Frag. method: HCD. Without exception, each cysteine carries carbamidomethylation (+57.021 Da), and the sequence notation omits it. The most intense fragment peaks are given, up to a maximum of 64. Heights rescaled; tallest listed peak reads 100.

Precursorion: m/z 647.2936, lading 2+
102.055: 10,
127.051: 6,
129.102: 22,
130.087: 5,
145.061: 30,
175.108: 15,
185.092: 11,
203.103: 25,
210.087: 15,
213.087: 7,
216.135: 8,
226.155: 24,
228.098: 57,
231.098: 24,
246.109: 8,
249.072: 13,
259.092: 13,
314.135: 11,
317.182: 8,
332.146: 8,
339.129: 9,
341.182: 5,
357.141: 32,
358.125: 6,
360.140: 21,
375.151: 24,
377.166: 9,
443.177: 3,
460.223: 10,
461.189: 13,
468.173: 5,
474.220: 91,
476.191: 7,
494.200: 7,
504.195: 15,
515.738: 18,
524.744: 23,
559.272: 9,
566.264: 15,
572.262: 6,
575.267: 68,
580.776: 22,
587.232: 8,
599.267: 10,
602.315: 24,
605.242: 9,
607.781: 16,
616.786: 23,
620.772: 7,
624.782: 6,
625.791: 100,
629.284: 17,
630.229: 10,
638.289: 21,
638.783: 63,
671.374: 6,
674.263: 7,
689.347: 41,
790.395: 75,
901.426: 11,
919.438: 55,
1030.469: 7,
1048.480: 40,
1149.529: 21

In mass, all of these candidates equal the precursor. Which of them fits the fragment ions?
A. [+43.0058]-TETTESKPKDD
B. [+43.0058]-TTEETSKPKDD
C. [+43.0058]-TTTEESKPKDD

B fits best.

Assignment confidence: high
Fragment annotation: y2 249.07, y3 377.17, y4 474.22, y5 602.32, y6 689.35, y7 790.40, y8 919.44, y8²⁺ 460.22, y9 1048.48, y9²⁺ 524.74, y10 1149.53, y10²⁺ 575.27, b1 145.06, b2 246.11, b3 375.15, b4 504.20, b5 605.24, b10²⁺ 580.78, y3-NH3 360.14, y8-H2O 901.43, y9-H2O 1030.47, y9-H2O²⁺ 515.74, y10-H2O²⁺ 566.26, b2-H2O 228.10, b3-H2O 357.14, b5-H2O 587.23, b6-H2O 674.26, b10-NH3²⁺ 572.26, precursor-H2O²⁺ 638.29, precursor-NH3²⁺ 638.78, internal TE-CO 203.10, internal TE-H2O 213.09, internal SK 216.14, internal KP 226.16, internal TE 231.10, internal EE 259.09, internal TSK 317.18, internal PKD 341.18, internal TEET 461.19, E immonium 102.06